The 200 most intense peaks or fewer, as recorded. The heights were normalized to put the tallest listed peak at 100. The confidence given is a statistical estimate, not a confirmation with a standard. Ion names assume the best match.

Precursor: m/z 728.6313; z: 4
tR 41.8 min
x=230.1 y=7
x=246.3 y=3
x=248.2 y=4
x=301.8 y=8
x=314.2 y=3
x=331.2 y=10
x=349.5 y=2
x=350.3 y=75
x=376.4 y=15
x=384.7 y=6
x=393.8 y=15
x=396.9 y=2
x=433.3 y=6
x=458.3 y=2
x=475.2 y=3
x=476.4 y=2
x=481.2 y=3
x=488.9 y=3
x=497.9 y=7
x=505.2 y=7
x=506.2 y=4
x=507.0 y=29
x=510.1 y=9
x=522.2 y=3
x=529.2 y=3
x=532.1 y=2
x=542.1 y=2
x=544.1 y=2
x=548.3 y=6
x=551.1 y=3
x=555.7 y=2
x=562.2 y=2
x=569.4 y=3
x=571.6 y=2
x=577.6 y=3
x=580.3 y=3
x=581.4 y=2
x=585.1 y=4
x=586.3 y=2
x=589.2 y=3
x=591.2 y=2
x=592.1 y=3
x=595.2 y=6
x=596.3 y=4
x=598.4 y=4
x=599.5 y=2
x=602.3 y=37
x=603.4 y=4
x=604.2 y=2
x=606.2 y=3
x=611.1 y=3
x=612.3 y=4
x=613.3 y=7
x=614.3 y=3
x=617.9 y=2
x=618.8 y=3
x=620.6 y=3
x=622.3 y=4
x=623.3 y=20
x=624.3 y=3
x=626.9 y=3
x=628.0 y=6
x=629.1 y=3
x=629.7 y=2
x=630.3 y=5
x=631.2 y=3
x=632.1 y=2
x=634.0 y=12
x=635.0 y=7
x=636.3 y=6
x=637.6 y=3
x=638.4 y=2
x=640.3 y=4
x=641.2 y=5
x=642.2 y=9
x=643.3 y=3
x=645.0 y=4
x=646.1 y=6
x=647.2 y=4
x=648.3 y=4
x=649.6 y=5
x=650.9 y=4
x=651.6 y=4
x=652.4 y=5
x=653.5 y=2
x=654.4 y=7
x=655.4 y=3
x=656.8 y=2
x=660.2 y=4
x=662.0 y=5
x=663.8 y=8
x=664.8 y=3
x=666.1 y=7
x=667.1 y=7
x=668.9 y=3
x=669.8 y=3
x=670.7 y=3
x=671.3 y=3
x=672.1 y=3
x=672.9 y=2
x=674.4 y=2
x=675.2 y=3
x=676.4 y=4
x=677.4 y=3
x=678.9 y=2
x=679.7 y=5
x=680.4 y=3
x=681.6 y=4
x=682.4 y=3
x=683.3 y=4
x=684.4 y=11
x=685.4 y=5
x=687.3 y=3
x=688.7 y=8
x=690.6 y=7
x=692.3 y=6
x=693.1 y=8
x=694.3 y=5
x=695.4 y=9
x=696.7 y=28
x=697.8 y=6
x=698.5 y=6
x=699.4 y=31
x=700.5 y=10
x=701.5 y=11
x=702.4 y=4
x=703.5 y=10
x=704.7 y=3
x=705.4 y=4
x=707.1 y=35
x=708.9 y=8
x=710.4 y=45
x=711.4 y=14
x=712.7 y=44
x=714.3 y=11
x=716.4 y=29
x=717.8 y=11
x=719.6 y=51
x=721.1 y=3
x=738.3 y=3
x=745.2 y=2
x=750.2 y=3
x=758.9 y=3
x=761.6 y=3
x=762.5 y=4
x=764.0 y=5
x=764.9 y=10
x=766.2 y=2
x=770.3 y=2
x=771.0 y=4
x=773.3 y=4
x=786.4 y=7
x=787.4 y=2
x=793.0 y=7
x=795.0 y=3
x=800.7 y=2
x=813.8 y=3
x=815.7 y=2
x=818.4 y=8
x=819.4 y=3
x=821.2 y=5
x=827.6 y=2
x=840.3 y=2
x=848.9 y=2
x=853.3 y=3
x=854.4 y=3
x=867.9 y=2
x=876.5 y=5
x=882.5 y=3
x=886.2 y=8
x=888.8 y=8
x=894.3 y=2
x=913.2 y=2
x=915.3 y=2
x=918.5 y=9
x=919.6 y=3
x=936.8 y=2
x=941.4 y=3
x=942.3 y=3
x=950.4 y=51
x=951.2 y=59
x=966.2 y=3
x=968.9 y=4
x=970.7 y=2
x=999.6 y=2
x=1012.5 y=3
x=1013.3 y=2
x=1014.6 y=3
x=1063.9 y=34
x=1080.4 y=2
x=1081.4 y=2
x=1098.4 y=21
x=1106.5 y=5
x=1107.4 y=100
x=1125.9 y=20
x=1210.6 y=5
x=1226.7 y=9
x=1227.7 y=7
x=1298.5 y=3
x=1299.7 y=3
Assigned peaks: 376.4: y1+, 505.2: y2+, 602.3: y3+, 699.4: y4+, 350.3: y4++, 786.4: y5+, 393.8: y5++, 507.0: y7++, 716.4: b2+, 886.2: b11++, 950.4: b12++, 634.0: b12+++, 1063.9: b14++, 1107.4: b15++, 684.4: y10-H2O++, 331.2: a1+, 603.4: y3+ 13C, 700.5: y4+ 13C, 787.4: y5+ 13C
Candidate peptides:
  [+229.1629]-EK[+229.1629]TPSPK[+42.0106]EEDEEPESPPEK[+229.1629] (0.99)
Modified residues: a TMT 6/10/11-plex tag on the N-terminus, a TMT 6/10/11-plex tag on K2, acetylation on K7 and a TMT 6/10/11-plex tag on K19 | Elemental formula: C118[13C]12H206N25[15N]3O46 | Calculated monoisotopic mass: 2910.4955 Da | Intensity explained: 32% | Cleavages seen: 8 of 18 | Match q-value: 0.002 | Source protein: Nuclear ubiquitous casein and cyclin-dependent kinase substrate 1 (NUCKS1, Q9H1E3) | Location: 200-218 | Protein's organism: Homo sapiens | Neutral mass: 2910.496 Da | Order not shown by the fragments: E1-K2, T3-E11, P13-E14

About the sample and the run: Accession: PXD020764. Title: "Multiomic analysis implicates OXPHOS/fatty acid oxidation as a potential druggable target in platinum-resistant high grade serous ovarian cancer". Taxon: Homo sapiens. Cell lysates digested, acetyl-lysine peptides enriched with an antibody, TMT-10plex labelled with a pooled bridge channel, analysed by LC-MS/MS on an Orbitrap Fusion. The sample: material: cells; health: high grade serous ovarian cancer; extract: acetyl-lysine peptide enrichment (acetylome); multiplexed conditions: cell line pairs (platinum-sensitive and resistant), carboplatin 8 h, 24 h or vehicle, plus bridge channel. The enzyme used for digestion was trypsin. The mass spectrometer used was Orbitrap Fusion, with CID as the fragmentation method. Fragment tolerance: 0.5 m/z.